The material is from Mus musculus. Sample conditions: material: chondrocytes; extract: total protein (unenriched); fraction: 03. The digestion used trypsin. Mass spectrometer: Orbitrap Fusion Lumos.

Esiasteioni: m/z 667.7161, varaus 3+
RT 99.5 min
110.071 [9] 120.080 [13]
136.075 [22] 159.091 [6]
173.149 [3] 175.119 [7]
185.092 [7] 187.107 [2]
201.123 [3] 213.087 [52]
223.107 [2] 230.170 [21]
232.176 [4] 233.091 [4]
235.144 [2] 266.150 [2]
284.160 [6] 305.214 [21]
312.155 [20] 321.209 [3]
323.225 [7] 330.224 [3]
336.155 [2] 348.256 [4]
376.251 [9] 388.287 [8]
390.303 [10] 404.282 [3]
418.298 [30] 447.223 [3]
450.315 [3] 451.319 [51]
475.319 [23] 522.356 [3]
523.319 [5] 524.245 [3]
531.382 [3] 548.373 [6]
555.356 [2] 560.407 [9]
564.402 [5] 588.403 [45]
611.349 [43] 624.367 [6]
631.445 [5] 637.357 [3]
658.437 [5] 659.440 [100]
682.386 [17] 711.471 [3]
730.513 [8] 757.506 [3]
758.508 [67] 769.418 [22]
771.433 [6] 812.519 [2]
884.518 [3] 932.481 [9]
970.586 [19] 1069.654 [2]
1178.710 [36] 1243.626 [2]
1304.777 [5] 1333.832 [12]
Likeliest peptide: (tmtpro)-IGIAVPDVYSAC(cam)K(tmtpro)
Match confidence: confident, 99%
Formula: C78[13C]14H151N17[15N]4O25S | Theoretical neutral mass: 2000.1262 Da | Precursor mass error: +0.1 ppm | Backbone bonds with an ion: 11 of 12 | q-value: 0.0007 | Species: Mus musculus | Precursor neutral mass: 2000.126 Da | Termini: one end was not made by the enzyme | Stretches of unproven order: P6-D7
Peak labels:
m/z 451.319: y1
m/z 611.349: y2
m/z 682.386: y3
m/z 769.418: y4
m/z 932.481: y5
m/z 1243.626: y8
m/z 418.298: b1
m/z 475.319: b2
m/z 588.403: b3
m/z 659.440: b4
m/z 758.508: b5
m/z 970.586: b7
m/z 1069.654: b8
m/z 390.303: a1
m/z 560.407: a3
m/z 631.445: a4
m/z 730.513: a5
m/z 185.092: internal-PD-CO
m/z 213.087: internal-PD
m/z 312.155: internal-VPD
m/z 136.075: immonium Y
m/z 305.214: whole tag